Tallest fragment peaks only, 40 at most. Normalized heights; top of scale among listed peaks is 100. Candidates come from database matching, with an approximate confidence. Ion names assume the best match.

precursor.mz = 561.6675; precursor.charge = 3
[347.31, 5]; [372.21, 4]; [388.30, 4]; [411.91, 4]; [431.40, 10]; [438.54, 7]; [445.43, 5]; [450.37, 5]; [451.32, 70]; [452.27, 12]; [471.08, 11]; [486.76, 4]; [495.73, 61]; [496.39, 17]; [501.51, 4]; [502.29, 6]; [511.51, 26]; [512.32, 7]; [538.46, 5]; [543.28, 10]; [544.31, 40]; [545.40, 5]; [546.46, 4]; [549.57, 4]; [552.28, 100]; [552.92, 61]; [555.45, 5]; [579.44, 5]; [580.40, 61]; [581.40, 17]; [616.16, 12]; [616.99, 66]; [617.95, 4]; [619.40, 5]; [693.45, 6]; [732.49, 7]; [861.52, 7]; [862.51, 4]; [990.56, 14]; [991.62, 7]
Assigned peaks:
- 347.31: y3 2+
- 411.91: y4 2+
- 431.40: b5 2+
- 451.32: y1
- 452.27: y1 isotope
- 486.76: b6-H2O 2+
- 495.73: b6 2+
- 543.28: b7-H2O 2+
- 552.28: b7 2+
- 580.40: y2
- 581.40: y2 isotope
- 616.99: b8 2+
- 619.40: b3
- 693.45: y3
- 732.49: b4
- 861.52: b5
- 862.51: b5 isotope
- 990.56: b6
- 991.62: b6 isotope
Shortlist: {"[+304.2071]-NSILEELEK[+304.2071]": 0.90, "[+304.2071]-NSIIEELEK[+304.2071]": 0.05}
Leucine and isoleucine cannot be told apart here.
Molecular formula: C62[13C]14H129N13[15N]4O24 | Theoretical neutral mass: 1681.9747 Da | Explained intensity: 66% | Measured neutral mass: 1681.981 Da

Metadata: The sample analysed here came from Homo sapiens. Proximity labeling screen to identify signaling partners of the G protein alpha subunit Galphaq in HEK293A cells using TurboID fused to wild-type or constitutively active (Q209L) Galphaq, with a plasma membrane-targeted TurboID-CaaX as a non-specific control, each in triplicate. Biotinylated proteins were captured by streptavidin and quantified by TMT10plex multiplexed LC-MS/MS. Conditions of this sample: strain: HEK293A; material: cells; extract: streptavidin pulldown of biotinylated proteins; multiplexed conditions: Galphaq(Q209L)-TurboID, Galphaq(wild type)-TurboID, TurboID-CaaX control. Cleavage enzyme: trypsin. Acquired on Orbitrap Fusion with CID. Fragment m/z values are accurate only to about 0.5.